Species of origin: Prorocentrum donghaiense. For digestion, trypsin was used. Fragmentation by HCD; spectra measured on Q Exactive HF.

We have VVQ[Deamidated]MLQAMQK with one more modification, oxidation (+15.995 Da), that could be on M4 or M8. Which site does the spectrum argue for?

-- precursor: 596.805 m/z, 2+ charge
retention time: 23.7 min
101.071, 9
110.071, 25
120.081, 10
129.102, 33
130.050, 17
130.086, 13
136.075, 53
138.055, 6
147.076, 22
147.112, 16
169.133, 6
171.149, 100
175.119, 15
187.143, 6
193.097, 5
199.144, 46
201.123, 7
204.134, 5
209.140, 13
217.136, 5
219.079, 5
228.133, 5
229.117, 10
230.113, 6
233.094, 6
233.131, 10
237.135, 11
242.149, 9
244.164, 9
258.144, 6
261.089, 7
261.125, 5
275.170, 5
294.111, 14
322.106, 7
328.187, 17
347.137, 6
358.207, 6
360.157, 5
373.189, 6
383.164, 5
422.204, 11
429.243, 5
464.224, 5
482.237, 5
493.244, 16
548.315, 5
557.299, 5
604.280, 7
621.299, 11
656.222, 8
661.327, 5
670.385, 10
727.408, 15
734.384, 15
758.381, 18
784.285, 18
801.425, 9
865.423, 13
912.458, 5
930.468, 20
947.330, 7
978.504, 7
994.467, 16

The site is M8, and the peptide is written VVQ[Deamidated]MLQAM[Oxidation]QK. Judged by y4 at 493.244, y5 at 621.299 and y6 at 734.384, the fit is to M8 and not to M4.

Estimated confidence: high, 99%
Ion assignments: imm. Q 101.071, y1-H2O 129.102, y1-NH3 130.086, y1 147.112, a2 171.149, b2 199.144, y2-NH3 258.144, y2 275.170, b3 328.187, int. QAM[Oxidation] 347.137, y3-CH4SO 358.207, int. VQ[Deamidated]M 360.157, int. MLQ 373.189, y3 422.204, y4-CH4SO 429.243, y4 493.244, y5-CH4SO 557.299, y5-NH3 604.280, y5 621.299, y6-CH4SO 670.385, y6 734.384, y7-CH4SO 801.425, y7 865.423, y8-CH4SO 930.468, y8 994.467